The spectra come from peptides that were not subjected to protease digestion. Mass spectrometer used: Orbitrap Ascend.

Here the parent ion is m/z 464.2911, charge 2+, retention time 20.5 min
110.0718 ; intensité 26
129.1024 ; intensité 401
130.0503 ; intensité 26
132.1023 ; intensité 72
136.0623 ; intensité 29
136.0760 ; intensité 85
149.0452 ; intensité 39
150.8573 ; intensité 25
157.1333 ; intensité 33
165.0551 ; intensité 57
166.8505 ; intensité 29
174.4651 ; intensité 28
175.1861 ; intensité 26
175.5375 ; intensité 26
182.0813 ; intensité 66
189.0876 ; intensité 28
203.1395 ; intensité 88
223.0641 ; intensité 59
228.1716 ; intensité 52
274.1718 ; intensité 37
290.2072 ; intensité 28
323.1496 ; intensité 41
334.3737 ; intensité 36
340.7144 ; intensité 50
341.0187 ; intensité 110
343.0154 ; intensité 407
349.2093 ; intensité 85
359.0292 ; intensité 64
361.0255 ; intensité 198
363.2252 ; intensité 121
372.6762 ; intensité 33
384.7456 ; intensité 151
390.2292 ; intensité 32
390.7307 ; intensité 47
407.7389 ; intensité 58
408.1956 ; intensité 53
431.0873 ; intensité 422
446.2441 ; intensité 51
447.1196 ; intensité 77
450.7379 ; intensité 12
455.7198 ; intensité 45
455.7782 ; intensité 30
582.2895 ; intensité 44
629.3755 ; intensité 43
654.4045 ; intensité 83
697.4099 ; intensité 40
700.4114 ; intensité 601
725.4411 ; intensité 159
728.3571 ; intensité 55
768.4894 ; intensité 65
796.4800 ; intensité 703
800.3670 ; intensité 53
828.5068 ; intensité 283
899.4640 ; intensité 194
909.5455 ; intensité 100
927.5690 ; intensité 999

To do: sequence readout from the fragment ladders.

Precursor (2+) at m/z 464.2911: neutral mass 926.568 Da.

y-ion ladder, read starting at the C-terminus, from H2O plus a proton (19.018):
y1 132.1023: +113.0845 = L/I
y2 203.1395: +71.0372 = A
y 629.3755: +426.2360 = a gap (residues unknown)
y 700.4114: +71.0359 = A
y 828.5068: +128.0954 = K
From the final y ion to the whole peptide (MH+): 99.07 = V

b series from the N-terminal end, starting value H+ (1.007):
b2 228.1716: +227.1643 = a gap consistent with K + V
b 654.4045: +426.2329 = a gap (residues unknown)
b 725.4411: +71.0366 = A
b 796.4800: +71.0389 = A
What is left from the last b ion to MH+ less water: 113.08 = L/I

Between the cleavages of b 654.4045 and y 629.3755, by the precursor mass: 355.20 = a gap (residues unknown)

From these steps alone: VKA[355.20 Da]AAL. Each L may be isoleucine.

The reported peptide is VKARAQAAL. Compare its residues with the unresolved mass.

The gap of 355.20 is RAQ, calculated 355.197.
Total: 926.566 Da calculated, 926.568 Da from the precursor.

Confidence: almost certain
Ion assignments:
132.1023 y1
203.1395 y2
629.3755 y6
700.4114 y7
828.5068 y8
228.1716 b2
654.4045 b6
725.4411 b7
363.2252 b7++
796.4800 b8
390.2292 b8-NH3++
768.4894 a8
455.7782 p-NH3++
927.5690 p